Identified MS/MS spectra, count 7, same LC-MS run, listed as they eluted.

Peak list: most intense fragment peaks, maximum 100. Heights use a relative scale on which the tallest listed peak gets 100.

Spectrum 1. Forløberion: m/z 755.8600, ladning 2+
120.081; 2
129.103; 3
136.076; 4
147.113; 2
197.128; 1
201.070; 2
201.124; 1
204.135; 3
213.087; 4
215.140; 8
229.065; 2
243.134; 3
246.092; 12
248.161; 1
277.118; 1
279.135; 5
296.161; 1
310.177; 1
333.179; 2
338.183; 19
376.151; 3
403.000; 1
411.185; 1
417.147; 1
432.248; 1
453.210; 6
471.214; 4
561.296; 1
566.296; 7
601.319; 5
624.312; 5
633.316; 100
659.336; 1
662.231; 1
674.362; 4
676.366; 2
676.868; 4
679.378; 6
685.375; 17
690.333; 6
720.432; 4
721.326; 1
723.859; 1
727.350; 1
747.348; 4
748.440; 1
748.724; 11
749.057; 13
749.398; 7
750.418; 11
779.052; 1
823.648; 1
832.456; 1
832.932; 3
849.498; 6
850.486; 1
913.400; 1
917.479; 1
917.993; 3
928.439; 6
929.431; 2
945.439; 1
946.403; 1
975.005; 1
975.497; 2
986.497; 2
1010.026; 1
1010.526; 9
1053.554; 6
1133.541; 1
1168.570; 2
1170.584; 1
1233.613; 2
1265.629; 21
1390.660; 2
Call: MNPDGM(+15.99)VALLDYR
ID confidence: 0.99
Could also be: none close
Chemical formula: C64H103N17O21S2 | Stretches of unproven order: G5-M6, Y12-R13
Peak assignments:
633.316,y11++
1265.629,y11
338.183,y2
246.092,b2
750.418,y6
566.296,y4
690.333,y12++
679.378,y5
1053.554,y9
453.210,y3
601.319,y11-CH4SO++
624.312,y11-H2O++
136.076,immonium Y
747.348,p-NH3++
213.087,int. PD
1168.570,y10
229.065,b2-NH3
723.859,p-CH4SO++
417.147,int. PDGM(+15.99)
832.456,y7-NH3
662.231,b6

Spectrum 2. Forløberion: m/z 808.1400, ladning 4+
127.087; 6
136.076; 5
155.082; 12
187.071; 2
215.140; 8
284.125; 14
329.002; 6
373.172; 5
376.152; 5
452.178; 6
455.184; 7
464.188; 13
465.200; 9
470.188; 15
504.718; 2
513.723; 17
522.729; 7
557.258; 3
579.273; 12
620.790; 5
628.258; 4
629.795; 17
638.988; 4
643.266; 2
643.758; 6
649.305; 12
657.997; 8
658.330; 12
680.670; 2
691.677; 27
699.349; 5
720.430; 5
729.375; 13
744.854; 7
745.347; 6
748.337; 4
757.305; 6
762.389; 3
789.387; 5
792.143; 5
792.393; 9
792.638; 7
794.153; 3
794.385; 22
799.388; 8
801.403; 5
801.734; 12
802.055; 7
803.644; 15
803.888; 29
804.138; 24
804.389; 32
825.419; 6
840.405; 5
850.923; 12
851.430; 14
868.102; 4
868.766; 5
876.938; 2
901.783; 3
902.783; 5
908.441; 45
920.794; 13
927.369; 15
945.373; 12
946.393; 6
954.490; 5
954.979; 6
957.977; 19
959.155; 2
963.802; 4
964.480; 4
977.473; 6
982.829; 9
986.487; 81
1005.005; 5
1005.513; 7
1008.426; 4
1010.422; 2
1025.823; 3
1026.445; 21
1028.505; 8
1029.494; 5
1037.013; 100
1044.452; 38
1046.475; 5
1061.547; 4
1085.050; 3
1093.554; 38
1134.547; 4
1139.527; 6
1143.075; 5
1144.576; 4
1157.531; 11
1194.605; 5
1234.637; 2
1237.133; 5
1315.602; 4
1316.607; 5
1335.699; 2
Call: GPEGEGTESTVITGVDIVM(+15.99)NHHLQETSFTK
ID confidence: 0.90
Could also be: PGEGEGTESTVITGVDIVM(+15.99)NHHLQETSFTK (0.05)
The peaks leave doubt about the order of one residue pair.
Chemical formula: C137H217N37O51S | Stretches of unproven order: G1-P2, S9-T10, M19-L23, Q24-K30
Peak assignments, assuming the first:
1037.013,y18++
986.487,y17++
908.441,y15++
1044.452,b11
1093.554,y19++
804.389,p-NH3++++ iso2
803.888,p-NH3++++
691.677,y18+++
804.138,p-NH3++++ iso1
794.385,y13++
1026.445,b11-H2O
957.977,y16++
927.369,b10-H2O
470.188,b5
803.644,p-H2O++++
851.430,y14++ iso1
284.125,b3
920.794,y25+++
729.375,y19+++
945.373,b10
850.923,y14++
155.082,b2
658.330,y17+++ iso1
1157.531,b12
982.829,y27+++
465.200,int. ETSF
792.393,p-CH4SO++++ iso1
657.997,y17+++
1028.505,y18-NH3++
215.140,int. IT
792.638,p-CH4SO++++ iso2
1005.513,y18-CH4SO++ iso1
744.854,y12++
452.178,b5-H2O
127.087,a2
1139.527,b12-H2O
977.473,y17-H2O++
757.305,b8
840.405,y7
373.172,int. TGVD
792.143,p-CH4SO++++
954.490,y17-CH4SO++
1316.607,b14 iso1
1005.005,y18-CH4SO++
1237.133,y22++
1143.075,y20++
1061.547,y19-CH4SO++
638.988,y16+++
1315.602,b14
628.258,b7
963.802,y26+++
868.102,y23+++
1085.050,y19-NH3++
1025.823,y28+++
901.783,y24+++
762.389,y20+++
187.071,int. EG

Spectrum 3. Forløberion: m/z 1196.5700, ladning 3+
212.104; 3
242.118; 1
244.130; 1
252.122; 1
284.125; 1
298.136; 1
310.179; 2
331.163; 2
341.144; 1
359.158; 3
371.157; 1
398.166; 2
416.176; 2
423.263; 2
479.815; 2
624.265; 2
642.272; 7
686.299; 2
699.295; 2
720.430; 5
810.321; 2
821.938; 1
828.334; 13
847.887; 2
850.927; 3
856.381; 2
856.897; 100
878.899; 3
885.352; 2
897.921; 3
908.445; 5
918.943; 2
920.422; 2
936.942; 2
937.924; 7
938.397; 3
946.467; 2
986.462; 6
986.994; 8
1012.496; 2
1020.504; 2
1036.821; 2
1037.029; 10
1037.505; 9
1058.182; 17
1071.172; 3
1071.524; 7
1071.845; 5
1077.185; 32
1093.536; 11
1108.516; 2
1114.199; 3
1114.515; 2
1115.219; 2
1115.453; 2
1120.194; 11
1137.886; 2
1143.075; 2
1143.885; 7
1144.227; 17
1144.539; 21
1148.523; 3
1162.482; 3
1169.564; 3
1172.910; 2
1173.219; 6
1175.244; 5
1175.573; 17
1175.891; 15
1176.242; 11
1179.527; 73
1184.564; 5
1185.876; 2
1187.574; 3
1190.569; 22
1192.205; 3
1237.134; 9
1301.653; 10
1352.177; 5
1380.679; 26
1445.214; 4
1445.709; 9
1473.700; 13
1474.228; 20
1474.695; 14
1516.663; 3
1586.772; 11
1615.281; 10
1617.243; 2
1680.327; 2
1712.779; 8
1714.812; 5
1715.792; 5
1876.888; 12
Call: ASAEGPEGEGTESTVITGVDIVM(+15.99)NHHLQETSFTK
ID confidence: 0.90
Could also be: none close
Chemical formula: C151H239N41O58S | Stretches of unproven order: A1-S2, P6-E7, S13-T14, I16-V19, I21-K34
Peak assignments:
1380.679,y25++
1190.569,p-H2O+++
1175.573,p-CH4SO+++ iso1
1144.227,y32+++ iso1
828.334,b9
1473.700,y27++
1093.536,y19++
1586.772,y29++
1120.194,y31+++
1615.281,y30++
1301.653,y23++
1237.134,y22++
1445.709,y26++ iso1
1712.779,b33-NH3++
1143.885,y32+++
642.272,b7
908.445,y15++
1352.177,y24++
1175.244,p-CH4SO+++
1445.214,y26++
212.104,b3-H2O
359.158,b4
850.927,y14++
810.321,b9-H2O
1143.075,y20++
699.295,b8
1115.453,b12
885.352,b10
624.265,b7-H2O
398.166,b5-H2O
331.163,a4
416.176,b5
284.125,int. EGP
341.144,b4-H2O

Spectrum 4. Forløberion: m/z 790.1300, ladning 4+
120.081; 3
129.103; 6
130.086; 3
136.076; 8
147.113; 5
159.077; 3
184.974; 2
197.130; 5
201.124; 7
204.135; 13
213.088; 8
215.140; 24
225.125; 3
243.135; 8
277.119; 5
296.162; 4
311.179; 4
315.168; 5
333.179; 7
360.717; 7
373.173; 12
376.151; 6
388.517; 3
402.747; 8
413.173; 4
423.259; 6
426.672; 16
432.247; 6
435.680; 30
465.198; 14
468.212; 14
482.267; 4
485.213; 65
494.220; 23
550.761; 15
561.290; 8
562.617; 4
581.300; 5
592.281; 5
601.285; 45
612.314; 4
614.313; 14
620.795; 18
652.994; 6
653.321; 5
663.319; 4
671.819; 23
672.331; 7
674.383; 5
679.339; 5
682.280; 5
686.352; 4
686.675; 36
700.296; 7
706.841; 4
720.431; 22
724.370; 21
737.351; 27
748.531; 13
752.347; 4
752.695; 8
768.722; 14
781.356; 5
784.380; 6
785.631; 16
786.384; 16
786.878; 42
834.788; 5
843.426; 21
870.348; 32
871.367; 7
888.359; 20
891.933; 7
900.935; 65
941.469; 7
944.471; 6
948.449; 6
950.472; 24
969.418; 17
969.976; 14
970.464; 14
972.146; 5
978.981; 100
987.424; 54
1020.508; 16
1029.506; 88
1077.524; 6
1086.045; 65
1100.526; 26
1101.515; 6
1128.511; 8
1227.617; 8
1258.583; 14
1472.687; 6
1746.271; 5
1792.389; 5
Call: PEGEGTESTVITGVDIVMN(+0.98)HHLQETSFTK
ID confidence: 0.98
Could also be: none close
Chemical formula: C135H213N35O50S | Stretches of unproven order: P1-E4, G5-T9, H20-T25, S26-T28
Peak assignments:
978.981,y17++
1029.506,y18++
1086.045,y19++
900.935,y15++
987.424,b10
786.878,y13++
686.675,y18+++
870.348,b9-H2O
737.351,y12++
1100.526,b11
950.472,y16++
215.140,int. IT
671.819,y11++
843.426,y14++
724.370,y19+++
888.359,b9
969.418,b10-H2O
785.631,p-H2O++++
1020.508,y18-H2O++
970.464,y17-NH3++
614.313,y10++
969.976,y17-H2O++
1258.583,b13
465.198,int. ETSF
373.173,int. TGVD
1227.617,y10
201.124,int. TV
891.933,y15-H2O++
941.469,y16-H2O++
1077.524,y19-NH3++
652.994,y17+++
129.103,y1-H2O
1472.687,b15
147.113,y1
682.280,b7-H2O
197.130,int. IT-H2O
482.267,y4
663.319,y11-NH3++
562.617,y14+++
413.173,b4
159.077,int. GT
120.081,immonium F
130.086,y1-NH3

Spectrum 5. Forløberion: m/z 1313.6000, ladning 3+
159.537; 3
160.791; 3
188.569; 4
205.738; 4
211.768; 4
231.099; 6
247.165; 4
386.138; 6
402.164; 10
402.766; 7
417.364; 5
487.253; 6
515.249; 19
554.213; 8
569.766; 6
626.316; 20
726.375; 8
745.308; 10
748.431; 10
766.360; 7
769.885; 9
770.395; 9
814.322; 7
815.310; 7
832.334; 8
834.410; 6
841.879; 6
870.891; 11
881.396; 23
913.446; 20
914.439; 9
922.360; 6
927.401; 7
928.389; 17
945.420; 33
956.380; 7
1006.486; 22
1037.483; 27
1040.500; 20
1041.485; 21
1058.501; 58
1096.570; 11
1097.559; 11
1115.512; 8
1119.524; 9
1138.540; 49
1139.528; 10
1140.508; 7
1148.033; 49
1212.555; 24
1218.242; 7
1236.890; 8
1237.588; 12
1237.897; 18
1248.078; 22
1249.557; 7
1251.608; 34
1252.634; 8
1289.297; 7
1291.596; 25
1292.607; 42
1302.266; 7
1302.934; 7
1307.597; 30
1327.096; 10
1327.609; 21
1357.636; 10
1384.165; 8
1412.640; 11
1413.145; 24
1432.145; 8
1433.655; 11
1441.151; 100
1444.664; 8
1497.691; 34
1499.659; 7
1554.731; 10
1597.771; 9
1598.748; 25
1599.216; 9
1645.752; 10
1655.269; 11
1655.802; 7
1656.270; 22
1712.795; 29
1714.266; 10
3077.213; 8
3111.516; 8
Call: TEGNIDDSLIGGNASAEGPEGEGTESTVITGVDIVM(+15.99)NHH
ID confidence: 0.99
Could also be: none close
Chemical formula: C161H256N46O67S | Stretches of unproven order: T1-E2, G3-N4, G12-N13, P19-E20, G21-E22, G23-T24, T27-V28, G31-V32, I34-V35, M36-H39
Peak assignments:
1441.151,y29++
1058.501,b10
1138.540,y10
1148.033,y22++
1251.608,y11
1497.691,y30++
945.420,b9
1307.597,p-H2O+++
1712.795,y34++
1037.483,y9
1291.596,y25++
1413.145,y28++ iso1
1212.555,y23++
881.396,y7
1006.486,y19++
1248.078,y24++
1327.609,y26++ iso1
1041.485,b10-NH3
913.446,y17++
1040.500,b10-H2O
626.316,y11++
515.249,b5
928.389,b9-NH3
1655.269,y33++
1412.640,y28++
402.164,b4
1327.096,y26++
1357.636,b14
745.308,b7
1139.528,y22-NH3++
1597.771,y32++
769.885,y14++
1119.524,y21++
554.213,y4
1432.145,y29-H2O++
1115.512,b11
726.375,y13++
1444.664,b15
832.334,b8
814.322,b8-H2O
766.360,y6
815.310,b8-NH3
927.401,b9-H2O
834.410,y15++
487.253,a5
231.099,b2
569.766,y10++

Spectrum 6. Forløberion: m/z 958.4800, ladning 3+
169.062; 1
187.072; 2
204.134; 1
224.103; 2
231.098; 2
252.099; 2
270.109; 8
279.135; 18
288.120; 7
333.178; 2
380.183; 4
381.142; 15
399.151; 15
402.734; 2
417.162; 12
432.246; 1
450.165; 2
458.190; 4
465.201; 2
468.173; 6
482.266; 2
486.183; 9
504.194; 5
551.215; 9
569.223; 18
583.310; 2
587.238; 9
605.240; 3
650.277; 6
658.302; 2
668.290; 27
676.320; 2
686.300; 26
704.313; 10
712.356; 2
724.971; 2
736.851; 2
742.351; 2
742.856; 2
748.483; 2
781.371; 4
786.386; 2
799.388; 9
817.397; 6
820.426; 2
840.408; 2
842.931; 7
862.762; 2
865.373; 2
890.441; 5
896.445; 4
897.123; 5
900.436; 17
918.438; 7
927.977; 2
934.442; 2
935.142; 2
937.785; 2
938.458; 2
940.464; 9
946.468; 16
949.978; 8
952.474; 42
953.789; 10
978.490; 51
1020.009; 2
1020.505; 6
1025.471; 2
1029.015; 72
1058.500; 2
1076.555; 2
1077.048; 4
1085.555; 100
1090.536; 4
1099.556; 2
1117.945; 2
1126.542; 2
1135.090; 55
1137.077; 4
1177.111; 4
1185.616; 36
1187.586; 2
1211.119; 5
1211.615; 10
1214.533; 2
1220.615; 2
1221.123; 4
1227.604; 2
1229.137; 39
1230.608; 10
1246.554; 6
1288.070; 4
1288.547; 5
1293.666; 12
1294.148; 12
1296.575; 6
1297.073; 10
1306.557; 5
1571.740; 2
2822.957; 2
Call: EGTESTVITGVDIVMNHHLQETSFTK
ID confidence: 0.90
Could also be: none close
Chemical formula: C123H197N33O44S | Stretches of unproven order: E1-G2, M15-N16, H17-L19, S23-K26
Peak assignments:
1085.555,y19++
1029.015,y18++
1135.090,y20++
978.490,y17++
952.474,p-H2O+++
1229.137,y22++
1185.616,y21++
686.300,b7-H2O
900.436,y15++
399.151,b4-H2O
417.162,b4
1293.666,y23++
704.313,b7
587.238,b6-H2O
799.388,b8-H2O
486.183,b5-H2O
949.978,y16++
270.109,b3-H2O
288.120,b3
842.931,y14++
918.438,b9
1020.505,y18-NH3++
817.397,b8
504.194,b5
1221.123,y22-NH3++ iso1
1177.111,y21-NH3++
1077.048,y19-NH3++
605.240,b6
1076.555,y19-H2O++
187.072,b2
840.408,y7
736.851,y12++
786.386,y13++
1220.615,y22-NH3++
583.310,y5
482.266,y4
231.098,int. TE
1227.604,y10
712.356,y6
1020.009,y18-H2O++
1187.586,b22-H2O++
465.201,int. ETSF
676.320,a7
169.062,b2-H2O

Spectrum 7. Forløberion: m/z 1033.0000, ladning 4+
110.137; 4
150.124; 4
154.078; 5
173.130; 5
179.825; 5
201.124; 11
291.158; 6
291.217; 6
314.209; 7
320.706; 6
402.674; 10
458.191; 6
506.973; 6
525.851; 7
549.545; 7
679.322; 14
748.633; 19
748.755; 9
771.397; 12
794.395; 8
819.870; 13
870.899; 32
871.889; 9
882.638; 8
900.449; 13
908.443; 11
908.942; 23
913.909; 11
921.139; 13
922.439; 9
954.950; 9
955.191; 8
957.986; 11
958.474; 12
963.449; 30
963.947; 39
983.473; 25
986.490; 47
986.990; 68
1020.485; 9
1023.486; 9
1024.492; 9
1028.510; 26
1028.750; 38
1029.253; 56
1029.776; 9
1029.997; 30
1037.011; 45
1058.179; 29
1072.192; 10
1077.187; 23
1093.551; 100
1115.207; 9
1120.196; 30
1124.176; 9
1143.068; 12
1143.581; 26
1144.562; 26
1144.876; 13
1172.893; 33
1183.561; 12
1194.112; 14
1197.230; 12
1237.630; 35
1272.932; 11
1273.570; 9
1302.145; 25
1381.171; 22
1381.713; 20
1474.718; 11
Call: SLIGGNASAEGPEGEGTESTVITGVDIVM(+15.99)NHHLQETSFTK
ID confidence: 0.90
Could also be: none close
Chemical formula: C174H278N48O66S | Stretches of unproven order: S1-L2, G4-A7, S8-A9, P12-E13, G14-V21, D26-I27, V28-K40
Peak assignments:
1093.551,y19++
986.990,y17++ iso1
986.490,y17++
1037.011,y18++
1028.750,p-NH3++++
1172.893,y33+++
1120.196,y31+++
1058.179,y29+++
1028.510,p-H2O++++
1077.187,y30+++
900.449,b10
771.397,b9
1183.561,b13
957.986,y16++
201.124,b2
908.443,y15++
794.395,y13++
314.209,b3
173.130,a2

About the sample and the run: Taxon: Homo sapiens. These are HCD spectra.